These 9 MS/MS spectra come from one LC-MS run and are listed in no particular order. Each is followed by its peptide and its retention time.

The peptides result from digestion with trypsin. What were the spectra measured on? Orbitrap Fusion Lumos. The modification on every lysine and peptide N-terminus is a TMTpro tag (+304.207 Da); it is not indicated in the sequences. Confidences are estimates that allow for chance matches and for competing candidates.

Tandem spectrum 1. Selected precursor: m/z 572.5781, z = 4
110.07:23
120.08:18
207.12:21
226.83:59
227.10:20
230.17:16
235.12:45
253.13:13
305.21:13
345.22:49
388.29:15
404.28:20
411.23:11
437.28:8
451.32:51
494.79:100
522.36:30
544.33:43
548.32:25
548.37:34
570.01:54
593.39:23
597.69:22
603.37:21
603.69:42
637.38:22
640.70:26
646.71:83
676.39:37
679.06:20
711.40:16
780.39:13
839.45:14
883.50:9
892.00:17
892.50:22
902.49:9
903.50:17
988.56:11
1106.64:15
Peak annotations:
immonium H: 110.07
internal EP: 227.10
y2-H2O: 235.12
y2: 253.13
intact tag: 305.21
b3(2+): 345.22
b5(2+): 437.28
b6(2+): 494.79
b7(2+): 544.33
b10(3+): 570.01
b11(3+): 603.69
b12(3+): 646.71
b13(3+): 679.06
b6: 988.56
Proposed peptides:
1) RIDAIDVTSKTEPHP (0.98)
Eluted at 56.5 min

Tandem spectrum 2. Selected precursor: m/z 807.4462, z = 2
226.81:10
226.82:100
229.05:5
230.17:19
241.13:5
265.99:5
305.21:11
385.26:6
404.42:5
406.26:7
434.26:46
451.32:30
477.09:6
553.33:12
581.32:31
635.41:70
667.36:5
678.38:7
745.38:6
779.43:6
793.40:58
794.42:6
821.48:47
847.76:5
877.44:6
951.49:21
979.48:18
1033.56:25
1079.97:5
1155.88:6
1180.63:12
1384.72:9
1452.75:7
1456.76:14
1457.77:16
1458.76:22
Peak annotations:
intact tag: 305.21
a1: 406.26
b1: 434.26
y1: 451.32
a2: 553.33
b2: 581.32
y3: 635.41
b3: 678.38
b4: 793.40
y4: 821.48
a5: 951.49
b5: 979.48
y6: 1033.56
y7: 1180.63
Proposed peptides:
1) EFPDWPSK (0.99)
Eluted at 72.8 min

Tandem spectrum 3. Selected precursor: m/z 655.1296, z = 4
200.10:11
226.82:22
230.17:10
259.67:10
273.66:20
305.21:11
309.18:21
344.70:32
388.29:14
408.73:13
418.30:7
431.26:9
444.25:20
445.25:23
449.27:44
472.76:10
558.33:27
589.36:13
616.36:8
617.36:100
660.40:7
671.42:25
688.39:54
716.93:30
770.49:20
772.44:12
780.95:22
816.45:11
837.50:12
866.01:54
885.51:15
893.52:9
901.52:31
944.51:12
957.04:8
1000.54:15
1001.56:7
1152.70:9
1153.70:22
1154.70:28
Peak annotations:
internal AQ: 200.10
intact tag: 305.21
b2-H2O: 431.26
y4: 445.25
b2: 449.27
y5: 558.33
a4: 589.36
b4: 617.36
a5: 660.40
y6: 671.42
b5: 688.39
y10(2+): 716.93
y7: 770.49
y11-NH3(2+): 772.44
y11(2+): 780.95
b6: 816.45
y12(2+): 837.50
y13(2+): 866.01
y8: 885.51
y14(2+): 901.52
b8: 944.51
y15-NH3(2+): 957.04
y9: 1000.54
Proposed peptides:
1) GSPAAQAGLQKDDVIIGVNR (0.99)
Eluted at 63.9 min

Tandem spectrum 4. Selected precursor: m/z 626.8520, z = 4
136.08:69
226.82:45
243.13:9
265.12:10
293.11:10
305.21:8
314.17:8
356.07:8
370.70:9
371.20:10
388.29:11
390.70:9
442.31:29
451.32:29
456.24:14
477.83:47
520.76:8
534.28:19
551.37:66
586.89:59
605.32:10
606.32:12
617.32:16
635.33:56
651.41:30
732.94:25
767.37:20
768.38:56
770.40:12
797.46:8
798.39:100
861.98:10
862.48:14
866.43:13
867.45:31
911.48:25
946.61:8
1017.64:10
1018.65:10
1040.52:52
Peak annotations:
immonium Y: 136.08
internal LE: 243.13
internal TY: 265.12
internal EY: 293.11
intact tag: 305.21
y2(2+): 442.31
y1: 451.32
y3(2+): 477.83
b2: 534.28
y4(2+): 551.37
y5(2+): 586.89
b3-H2O: 617.32
b3: 635.33
y6(2+): 651.41
y7(2+): 732.94
a4: 770.40
y8(2+): 797.46
b4: 798.39
b5: 911.48
b6: 1040.52
Proposed peptides:
1) NDTYLEYEAFAKK (0.99)
Eluted at 72.1 min

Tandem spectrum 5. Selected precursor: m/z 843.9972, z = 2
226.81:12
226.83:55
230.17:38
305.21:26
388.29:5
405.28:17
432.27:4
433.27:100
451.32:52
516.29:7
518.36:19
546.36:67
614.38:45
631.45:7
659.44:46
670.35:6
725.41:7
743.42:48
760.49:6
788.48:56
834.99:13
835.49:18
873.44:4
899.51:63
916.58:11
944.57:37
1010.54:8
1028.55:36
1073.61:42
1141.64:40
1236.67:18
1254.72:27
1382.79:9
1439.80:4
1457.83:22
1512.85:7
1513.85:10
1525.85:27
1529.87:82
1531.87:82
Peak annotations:
intact tag: 305.21
a1: 405.28
b1: 433.27
y1: 451.32
a2: 518.36
b2: 546.36
y2: 614.38
a3: 631.45
b3: 659.44
y3-H2O: 725.41
y3: 743.42
a4: 760.49
b4: 788.48
precursor-H2O(2+): 834.99
precursor-NH3(2+): 835.49
y5: 899.51
a6: 916.58
b6: 944.57
y6-H2O: 1010.54
y6: 1028.55
b7: 1073.61
y7: 1141.64
b8: 1236.67
y8: 1254.72
Proposed peptides:
1) QILEGVEYK (0.99)
Eluted at 69.1 min

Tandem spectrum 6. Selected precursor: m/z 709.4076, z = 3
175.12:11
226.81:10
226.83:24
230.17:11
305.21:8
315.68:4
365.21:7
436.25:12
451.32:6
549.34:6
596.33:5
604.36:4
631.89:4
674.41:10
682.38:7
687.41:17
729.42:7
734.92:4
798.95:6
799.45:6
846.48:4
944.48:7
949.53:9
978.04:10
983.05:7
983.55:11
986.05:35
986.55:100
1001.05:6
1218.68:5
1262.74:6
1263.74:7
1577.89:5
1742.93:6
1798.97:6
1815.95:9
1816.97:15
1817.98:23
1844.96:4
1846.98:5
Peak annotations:
y1: 175.12
intact tag: 305.21
y6(2+): 365.21
b1: 436.25
b2: 549.34
y8(2+): 631.89
y9-H2O(2+): 687.41
y6: 729.42
b8(2+): 734.92
b9(2+): 798.95
b9(2+) isotope: 799.45
b10-H2O(2+): 846.48
y11: 1577.89
Proposed peptides:
1) MIGEETKAQILER (0.99)
Eluted at 65.8 min

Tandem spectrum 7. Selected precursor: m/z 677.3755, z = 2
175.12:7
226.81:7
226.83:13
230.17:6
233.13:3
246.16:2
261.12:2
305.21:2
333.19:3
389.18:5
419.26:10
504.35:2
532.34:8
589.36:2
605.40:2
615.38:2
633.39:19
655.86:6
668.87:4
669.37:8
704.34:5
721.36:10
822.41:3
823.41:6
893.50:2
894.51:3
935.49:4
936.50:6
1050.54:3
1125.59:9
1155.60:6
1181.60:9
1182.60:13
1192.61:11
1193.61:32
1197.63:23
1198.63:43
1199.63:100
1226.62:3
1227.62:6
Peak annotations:
y1: 175.12
y2: 246.16
intact tag: 305.21
y3: 333.19
internal PYQ: 389.18
b1: 419.26
a2: 504.35
b2: 532.34
a3: 605.40
b3-H2O: 615.38
b3: 633.39
y6-NH3: 704.34
y6: 721.36
y7: 822.41
b5: 893.50
y8: 935.49
Proposed peptides:
1) NLTPYQSAR (0.99)
Eluted at 44.6 min

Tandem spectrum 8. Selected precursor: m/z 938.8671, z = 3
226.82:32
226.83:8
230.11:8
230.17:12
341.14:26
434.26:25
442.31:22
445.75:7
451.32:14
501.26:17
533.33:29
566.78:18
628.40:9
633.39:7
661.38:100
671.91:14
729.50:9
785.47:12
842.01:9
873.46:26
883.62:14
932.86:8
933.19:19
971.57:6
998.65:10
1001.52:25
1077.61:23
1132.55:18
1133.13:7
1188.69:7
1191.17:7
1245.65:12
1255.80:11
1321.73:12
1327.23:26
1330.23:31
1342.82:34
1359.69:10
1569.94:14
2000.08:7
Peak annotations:
internal QPD: 341.14
b1: 434.26
y2(2+): 442.31
y1: 451.32
b2: 533.33
y6(2+): 628.40
a3: 633.39
b3: 661.38
y7(2+): 671.91
y9(2+): 785.47
y10(2+): 842.01
b5: 873.46
y2: 883.62
precursor-H2O(3+): 932.86
precursor-NH3(3+): 933.19
y12(2+): 971.57
y3: 998.65
b6: 1001.52
y14(2+): 1077.61
b7: 1132.55
y15-NH3(2+): 1133.13
y16(2+): 1191.17
b8: 1245.65
y6: 1255.80
y7: 1342.82
b9: 1359.69
y9: 1569.94
Proposed peptides:
1) EVQPDQMINISGSLDKK (0.99)
Eluted at 73.7 min

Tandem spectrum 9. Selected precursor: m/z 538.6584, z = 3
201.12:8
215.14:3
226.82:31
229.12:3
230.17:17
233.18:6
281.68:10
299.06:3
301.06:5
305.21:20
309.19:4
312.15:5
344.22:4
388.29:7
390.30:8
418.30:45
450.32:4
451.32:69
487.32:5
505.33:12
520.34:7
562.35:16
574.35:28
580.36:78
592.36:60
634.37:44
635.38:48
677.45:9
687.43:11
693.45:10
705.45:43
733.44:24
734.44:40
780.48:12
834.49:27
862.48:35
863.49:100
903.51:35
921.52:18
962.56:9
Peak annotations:
internal SL: 201.12
y2-H2O(2+): 281.68
intact tag: 305.21
a1: 390.30
b1: 418.30
y1: 451.32
b2-H2O: 487.32
b2: 505.33
y2-H2O: 562.35
b3-H2O: 574.35
y2: 580.36
b3: 592.36
a4: 677.45
b4-H2O: 687.43
y3: 693.45
b4: 705.45
y4: 780.48
b5: 834.49
b6-H2O: 903.51
b6: 921.52
Proposed peptides:
1) ISSLESLEK (0.99)
Eluted at 73.5 min